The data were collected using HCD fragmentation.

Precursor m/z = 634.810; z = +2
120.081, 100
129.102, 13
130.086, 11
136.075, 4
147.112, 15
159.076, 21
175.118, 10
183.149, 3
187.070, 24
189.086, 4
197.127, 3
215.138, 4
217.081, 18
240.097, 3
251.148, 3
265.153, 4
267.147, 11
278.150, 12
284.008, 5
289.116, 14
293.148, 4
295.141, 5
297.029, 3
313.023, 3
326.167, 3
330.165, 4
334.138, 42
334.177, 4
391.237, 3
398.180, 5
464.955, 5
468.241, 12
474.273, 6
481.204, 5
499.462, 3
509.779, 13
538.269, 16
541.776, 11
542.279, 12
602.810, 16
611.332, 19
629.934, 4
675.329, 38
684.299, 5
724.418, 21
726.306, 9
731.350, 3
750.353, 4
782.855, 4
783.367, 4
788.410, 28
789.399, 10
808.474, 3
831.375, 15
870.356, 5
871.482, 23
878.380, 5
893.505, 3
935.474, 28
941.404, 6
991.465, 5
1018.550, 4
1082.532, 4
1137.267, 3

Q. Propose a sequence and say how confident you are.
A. DAFFLHM(ox)LMK (secure)

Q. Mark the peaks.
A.
Imm-F 120.081
y(1)-H2O 129.102
y(1)-NH3 130.086
y(1) 147.112
a(2) 159.076
b(2) 187.070
internal LH 251.148
internal FF-CO 267.147
y(2) 278.150
internal FF 295.141
b(3) 334.138
y(3) 391.237
internal LHM(ox) 398.180
y(7) 2+ 468.241
y(4)-CH4SO 474.273
b(4) 481.204
y(8)-CH4SO 2+ 509.779
y(4) 538.269
y(8) 2+ 541.776
y(8) 2+ 13C 542.279
parent-CH4SO 2+ 602.810
y(5)-CH4SO 611.332
y(5) 675.329
b(6) 731.350
y(6) 788.410
y(7)-CH4SO 871.482
b(7) 878.380
y(7) 935.474
b(8) 991.465
y(8)-CH4SO 1018.550
y(8) 1082.532

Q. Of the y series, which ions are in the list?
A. y1, y2, y3, y4, y5, y6, y7 and y8.

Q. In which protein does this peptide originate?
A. Secretagogin (SCGN, O76038), residues 38 to 47.

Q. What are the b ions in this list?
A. b2, b3, b4, b6, b7 and b8.

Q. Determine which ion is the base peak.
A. m/z 120.081 is assigned as Imm-F, that is, the immonium ion of phenylalanine.